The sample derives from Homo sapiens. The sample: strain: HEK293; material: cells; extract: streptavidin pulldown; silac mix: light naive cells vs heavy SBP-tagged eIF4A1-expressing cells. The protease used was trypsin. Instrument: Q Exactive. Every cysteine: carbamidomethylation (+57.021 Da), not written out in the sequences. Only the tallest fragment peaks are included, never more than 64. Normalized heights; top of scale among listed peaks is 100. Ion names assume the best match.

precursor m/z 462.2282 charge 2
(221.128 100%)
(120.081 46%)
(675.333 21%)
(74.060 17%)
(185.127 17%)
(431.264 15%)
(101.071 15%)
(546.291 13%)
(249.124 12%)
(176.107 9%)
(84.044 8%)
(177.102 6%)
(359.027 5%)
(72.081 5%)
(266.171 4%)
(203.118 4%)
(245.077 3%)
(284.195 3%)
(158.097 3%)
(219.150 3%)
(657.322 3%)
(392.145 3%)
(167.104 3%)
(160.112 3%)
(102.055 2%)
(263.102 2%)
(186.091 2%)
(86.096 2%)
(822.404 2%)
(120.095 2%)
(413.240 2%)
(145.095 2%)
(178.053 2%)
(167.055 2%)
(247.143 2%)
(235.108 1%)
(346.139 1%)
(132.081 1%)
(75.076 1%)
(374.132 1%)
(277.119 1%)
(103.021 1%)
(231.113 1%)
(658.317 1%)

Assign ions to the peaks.
* 185.127 = y1 +R(+10.01)
* 284.195 = y2 +V
* 431.264 = y3 +F
* 546.291 = y4 +D
* 675.333 = y5 +E
* 822.404 = y6 +F
* 249.124 = b2 +TF
* 657.322 = y5-H2O
* 231.113 = b2-H2O
* 74.060 = a1
* 221.128 = a2
* 219.150 = internal FV-CO
* 235.108 = internal DF-CO
* 245.077 = internal ED
* 247.143 = internal FV
* 263.102 = internal DF
* 277.119 = internal FE
* 374.132 = internal FED-H2O
* 392.145 = internal FED
* 72.081 = V immonium
* 84.044 = E-H2O immonium
* 102.055 = E immonium
* 120.081 = F immonium

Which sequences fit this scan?
TFEDFVR(+10.01), very strong

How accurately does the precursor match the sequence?
The theoretical value, m/z 462.2285, yields a relative error of -0.6 ppm.

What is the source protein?
Acetyl-CoA carboxylase 1 (ACACA, Q13085), residues 1241 to 1247.

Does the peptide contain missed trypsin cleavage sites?
No missed cleavages.